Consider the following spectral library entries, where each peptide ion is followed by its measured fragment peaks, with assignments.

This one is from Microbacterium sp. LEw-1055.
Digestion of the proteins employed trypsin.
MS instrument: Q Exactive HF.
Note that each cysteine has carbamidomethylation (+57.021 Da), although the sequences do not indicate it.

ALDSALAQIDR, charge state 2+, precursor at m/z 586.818
84.045 [39] "imm Q-NH3"
86.097 [970] "imm L/I"
129.102 [27]
157.134 [999] "a2"
158.092 [38] "y1-NH3"
159.077 [34] "internal SA"
175.072 [29] "internal DS-CO"
175.119 [433] "y1"
185.056 [48] "internal DS-H2O"
185.129 [370] "b2"
200.102 [29] "internal AQ"
203.068 [27] "internal DS"
211.145 [36]
229.118 [50] "internal LD"
256.092 [141] "internal DSA-H2O"
272.163 [37] "a3"
273.119 [29] "y2-NH3"
274.104 [36] "internal DSA"
300.155 [93] "b3"
313.185 [29] "internal LAQ"
369.177 [42] "b4-H2O"
387.189 [31] "b4"
403.228 [40] "y3"
531.290 [52] "y4"
602.324 [321] "y5"
662.396 [32]
715.410 [295] "y6"
786.449 [138] "y7"
873.473 [136] "y8"
988.500 [228] "y9"
Match probability: 0.99

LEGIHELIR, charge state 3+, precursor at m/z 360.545
84.045 [41] "imm E-H2O"
84.081 [49]
86.097 [999] "imm L/I"
102.055 [42] "imm E"
107.527 [32]
110.072 [301] "imm H"
116.071 [28]
120.081 [57]
129.102 [28]
136.076 [50]
142.123 [28]
143.118 [57]
158.091 [42] "y1-NH3"
175.119 [228] "y1"
207.071 [278]
215.139 [87] "a2"
225.080 [117]
271.174 [35] "y2-NH3"
301.057 [131]
302.520 [48]
378.911 [41]
401.287 [41] "y3"
494.269 [36]
530.327 [119] "y4"
531.337 [30]
667.389 [39] "y5"
Match probability: 0.99